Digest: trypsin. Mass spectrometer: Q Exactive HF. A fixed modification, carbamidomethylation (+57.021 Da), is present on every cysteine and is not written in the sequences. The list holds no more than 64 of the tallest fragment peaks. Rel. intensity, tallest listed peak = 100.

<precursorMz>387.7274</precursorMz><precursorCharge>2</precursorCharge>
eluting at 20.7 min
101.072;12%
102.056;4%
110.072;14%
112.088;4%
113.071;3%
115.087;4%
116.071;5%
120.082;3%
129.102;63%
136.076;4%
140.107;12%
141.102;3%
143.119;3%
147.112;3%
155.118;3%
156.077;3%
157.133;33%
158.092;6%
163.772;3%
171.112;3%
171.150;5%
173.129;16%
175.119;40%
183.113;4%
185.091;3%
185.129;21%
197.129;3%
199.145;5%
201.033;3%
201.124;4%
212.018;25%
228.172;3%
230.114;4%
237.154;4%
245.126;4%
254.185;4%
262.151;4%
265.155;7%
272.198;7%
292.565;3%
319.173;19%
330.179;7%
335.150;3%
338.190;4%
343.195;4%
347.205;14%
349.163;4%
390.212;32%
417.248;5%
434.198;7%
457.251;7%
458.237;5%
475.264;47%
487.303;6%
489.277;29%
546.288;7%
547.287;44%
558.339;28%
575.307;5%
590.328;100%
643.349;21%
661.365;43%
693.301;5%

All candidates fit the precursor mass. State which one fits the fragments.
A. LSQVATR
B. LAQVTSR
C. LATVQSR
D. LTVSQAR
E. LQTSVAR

Which one? C, LATVQSR. b and y ions matched to peaks: 4 for A, 5 for B, 7 for C, 2 for D and 3 for E.

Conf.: high
Fragment assignments: y1 +R at 175.12 | y2 +S at 262.15 | y3 +Q at 390.21 | y4 +V at 489.28 | y5 +T at 590.33 | y6 +A at 661.37 | b2 +LA at 185.13 | y1-NH3 at 158.09 | y2-NH3 at 245.13 | y6-H2O at 643.35 | a2 at 157.13 | int. TV-CO at 173.13 | int. TV-H2O at 183.11 | int. TV at 201.12 | imm Q at 101.07 | imm R-NH3 at 112.09